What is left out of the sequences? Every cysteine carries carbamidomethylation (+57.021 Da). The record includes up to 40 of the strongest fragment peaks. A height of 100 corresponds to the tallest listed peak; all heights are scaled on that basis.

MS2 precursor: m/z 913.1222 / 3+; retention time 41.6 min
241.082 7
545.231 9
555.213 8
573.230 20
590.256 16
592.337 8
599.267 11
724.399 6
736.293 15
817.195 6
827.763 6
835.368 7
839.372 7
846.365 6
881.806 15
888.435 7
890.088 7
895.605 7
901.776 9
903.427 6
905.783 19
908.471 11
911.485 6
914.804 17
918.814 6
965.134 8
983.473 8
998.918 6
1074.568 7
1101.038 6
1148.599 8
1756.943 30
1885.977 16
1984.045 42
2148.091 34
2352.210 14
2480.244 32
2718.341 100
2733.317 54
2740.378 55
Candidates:
* QEAGGFYVEPTIFDQVRPDQTLAR, 90%
Modified residues: none
Explained intensity: 31%
Cleavages seen: 6 of 23
From protein: NADP+-dependent gamma-glutamyl-gamma-aminobutyraldehyde dehydrogenase (CCNA_03243, A0A0H3CB65)
Residues: 377-400
Assigned peaks: 592.337 [y10^2+], 1756.943 [y15], 1885.977 [y16], 2148.091 [y18], 1074.568 [y18^2+], 2352.210 [y20], 2480.244 [y22], 590.256 [b6], 241.082 [b2-NH3], 573.230 [b6-NH3], 736.293 [b7-NH3], 835.368 [b8-NH3]

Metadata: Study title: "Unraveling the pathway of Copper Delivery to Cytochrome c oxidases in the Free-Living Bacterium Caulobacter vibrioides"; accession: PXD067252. Sample from Caulobacter vibrioides NA1000. The sample: strain: NA1000; material: whole cells. Enzyme used for proteolysis: trypsin. Instrument used: timsTOF Pro.